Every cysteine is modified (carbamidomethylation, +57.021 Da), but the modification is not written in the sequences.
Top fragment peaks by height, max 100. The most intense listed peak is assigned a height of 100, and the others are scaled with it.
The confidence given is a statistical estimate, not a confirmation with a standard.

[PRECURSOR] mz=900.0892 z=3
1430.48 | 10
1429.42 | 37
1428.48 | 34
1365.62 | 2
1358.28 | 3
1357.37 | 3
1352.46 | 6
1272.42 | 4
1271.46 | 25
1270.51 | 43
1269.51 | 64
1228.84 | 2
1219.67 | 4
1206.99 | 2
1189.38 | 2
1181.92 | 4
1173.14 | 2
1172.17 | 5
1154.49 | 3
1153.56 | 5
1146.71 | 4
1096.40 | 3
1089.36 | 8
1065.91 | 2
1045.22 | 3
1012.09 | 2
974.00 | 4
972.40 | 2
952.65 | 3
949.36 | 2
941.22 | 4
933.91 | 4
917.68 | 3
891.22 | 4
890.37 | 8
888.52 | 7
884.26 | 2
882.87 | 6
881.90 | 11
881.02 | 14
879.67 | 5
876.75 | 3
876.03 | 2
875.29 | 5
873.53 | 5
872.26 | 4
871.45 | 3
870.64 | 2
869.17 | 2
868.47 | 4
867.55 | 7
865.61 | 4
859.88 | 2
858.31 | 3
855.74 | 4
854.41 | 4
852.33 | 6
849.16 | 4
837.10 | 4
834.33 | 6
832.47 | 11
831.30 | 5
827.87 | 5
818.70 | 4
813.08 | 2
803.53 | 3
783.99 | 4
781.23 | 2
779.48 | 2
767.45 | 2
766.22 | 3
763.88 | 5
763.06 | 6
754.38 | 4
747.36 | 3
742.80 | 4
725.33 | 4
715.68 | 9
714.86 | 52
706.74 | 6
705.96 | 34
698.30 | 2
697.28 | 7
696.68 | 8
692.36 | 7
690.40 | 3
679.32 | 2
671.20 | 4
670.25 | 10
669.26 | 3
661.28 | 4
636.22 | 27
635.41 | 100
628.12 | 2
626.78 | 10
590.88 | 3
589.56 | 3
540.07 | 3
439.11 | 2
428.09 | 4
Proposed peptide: AGDGRPCPTAESASAPPEDPNVNFLK at M+1 [weak]
Marked peaks: 635.41 is y11²⁺ or b13²⁺ | 1269.51 is y11 | 714.86 is b15²⁺ | 1429.42 is b15 13C | 1428.48 is b15 | 705.96 is b15-H2O²⁺ or y13-NH3²⁺ | 670.25 is b14-H2O²⁺ | 626.78 is b13-H2O²⁺ | 1089.36 is b22²⁺ | 831.30 is y7 | 1358.28 is b14 13C | 1357.37 is b14

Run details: For digestion, trypsin was used. Fragmentation: CID. MS2 resolution: low (0.5 m/z tolerance).